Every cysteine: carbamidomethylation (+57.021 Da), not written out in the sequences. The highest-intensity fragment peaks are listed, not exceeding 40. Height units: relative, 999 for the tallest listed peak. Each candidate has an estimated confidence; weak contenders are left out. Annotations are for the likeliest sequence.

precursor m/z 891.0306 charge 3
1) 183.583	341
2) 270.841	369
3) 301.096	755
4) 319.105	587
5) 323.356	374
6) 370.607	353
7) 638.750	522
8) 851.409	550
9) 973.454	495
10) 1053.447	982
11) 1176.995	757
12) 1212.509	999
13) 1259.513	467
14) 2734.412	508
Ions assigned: b3-H2O (301.096), b3 (319.105), y14^2 (851.409), y16^2 (973.454), y17^2 (1053.447), y19^2 (1176.995), y20^2 (1212.509)
Candidate: CSASCCEDSQASMKQVHQCIER
Probability correct: 60%
Also possible: another sequence or form, 40%
Precursor neutral mass: 2670.070 Da

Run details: Organisms in this study: Homo sapiens and Mus musculus. The peptides result from digestion with trypsin. What were the spectra measured on? Q Exactive.